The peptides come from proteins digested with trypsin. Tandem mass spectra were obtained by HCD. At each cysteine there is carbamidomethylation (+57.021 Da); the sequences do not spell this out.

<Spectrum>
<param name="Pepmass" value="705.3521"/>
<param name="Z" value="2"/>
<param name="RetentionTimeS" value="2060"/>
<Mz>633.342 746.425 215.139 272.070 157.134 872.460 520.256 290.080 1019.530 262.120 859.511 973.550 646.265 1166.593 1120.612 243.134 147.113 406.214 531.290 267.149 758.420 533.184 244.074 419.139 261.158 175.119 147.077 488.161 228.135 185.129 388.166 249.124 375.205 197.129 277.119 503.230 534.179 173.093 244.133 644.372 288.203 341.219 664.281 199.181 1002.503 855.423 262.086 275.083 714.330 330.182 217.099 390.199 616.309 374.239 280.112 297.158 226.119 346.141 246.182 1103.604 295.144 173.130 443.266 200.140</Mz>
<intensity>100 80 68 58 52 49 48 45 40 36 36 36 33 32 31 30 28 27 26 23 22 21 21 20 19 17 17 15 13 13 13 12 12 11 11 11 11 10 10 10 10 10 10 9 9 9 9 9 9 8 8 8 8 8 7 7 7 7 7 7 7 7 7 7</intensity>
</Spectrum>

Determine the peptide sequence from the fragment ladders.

The precursor at m/z 705.3521, charge 2+, has a neutral mass of 1408.690 Da.

Start at 19.018 (water plus a proton) and follow the y series from the C-terminus:
y1 147.113: +128.095 = K
y2 246.182: +99.069 = V
y3 406.214: +160.032 = C(+57.02)
y4 520.256: +114.042 = N
y5 633.342: +113.086 = L/I
y6 746.425: +113.083 = L/I
y7 859.511: +113.086 = L/I
y8 973.550: +114.039 = N
y9 1120.612: +147.062 = F
Mass difference, last y ion to MH+: 289.08 = possibly C(+57.02) + E (order not shown)

b ions read from the N-terminal end; the starting point is a proton (1.007):
b2 290.080: +289.073 = possibly C(+57.02) + E (order not shown)
b 664.281: +374.201 = a stretch that the mass alone does not identify

Sequence with mass gaps: <gap 289.073>FNLLLNCVK. Any L could be I.

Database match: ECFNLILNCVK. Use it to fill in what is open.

289.073 Da is EC[Carbamidomethyl], whose residues add up to 289.073.
Peptide mass: 1408.684 Da (calculated).

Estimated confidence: 99%
Fragment ions: 147.11 is y1 | 200.14 is int(NL-CO) | 228.14 is int(NL) | 246.18 is y2 | 262.09 is a2 | 262.12 is int(FN) | 272.07 is b2-H2O | 275.08 is int(NC) | 290.08 is b2 | 341.22 is int(NLI) | 375.21 is int(FNL) | 388.17 is int(LNC) | 406.21 is y3 | 419.14 is b3-H2O | 503.23 is y4-NH3 | 520.26 is y4 | 533.18 is b4-H2O | 616.31 is y5-NH3 | 633.34 is y5 | 646.27 is b5-H2O | 664.28 is b5 | 746.43 is y6 | 859.51 is y7 | 973.55 is y8 | 1103.60 is y9-NH3 | 1120.61 is y9
Probably mixed in: EIFFNNINELR [z=2] - 175.12 is y1 | 243.13 is b2 | 288.20 is y2 | 531.29 is y4 | 644.37 is y5 | 758.42 is y6 | 872.46 is y7 | 1019.53 is y8 | 1166.59 is y9